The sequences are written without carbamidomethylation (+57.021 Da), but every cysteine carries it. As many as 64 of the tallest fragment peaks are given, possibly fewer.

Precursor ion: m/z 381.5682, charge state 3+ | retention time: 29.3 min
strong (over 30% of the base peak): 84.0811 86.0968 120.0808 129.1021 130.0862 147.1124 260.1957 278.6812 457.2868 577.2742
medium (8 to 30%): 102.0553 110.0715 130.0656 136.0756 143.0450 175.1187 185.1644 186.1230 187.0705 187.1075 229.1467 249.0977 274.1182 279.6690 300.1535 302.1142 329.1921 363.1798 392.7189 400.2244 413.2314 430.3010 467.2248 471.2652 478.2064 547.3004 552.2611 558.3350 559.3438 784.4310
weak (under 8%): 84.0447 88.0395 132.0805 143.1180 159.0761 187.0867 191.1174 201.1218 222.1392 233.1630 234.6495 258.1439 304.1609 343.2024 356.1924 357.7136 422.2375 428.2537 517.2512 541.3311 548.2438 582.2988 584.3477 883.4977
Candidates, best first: {"RKDALEAVLK": 0.99}
Mods: none
Calculated monoisotopic mass: 1141.6819 Da
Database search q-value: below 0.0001
Peak annotations:
  84.0447 imm E-H2O
  84.0811 imm K-NH3
  86.0968 imm L/I
  88.0395 imm D
  102.0553 imm E
  129.1021 y1-H2O
  130.0862 y1-NH3
  147.1124 y1
  260.1957 y2
  300.1535 int(DAL)
  392.7189 b7(2+)
  400.2244 b3
  430.3010 y4
  471.2652 b4
  541.3311 y5-H2O
  559.3438 y5
  584.3477 b5
  784.4310 b7
  883.4977 b8

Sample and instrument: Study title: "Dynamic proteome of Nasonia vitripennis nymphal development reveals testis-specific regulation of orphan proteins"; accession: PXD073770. The sample under study is from Nasonia vitripennis. Cleaved with trypsin. Instrument | Q Exactive HF.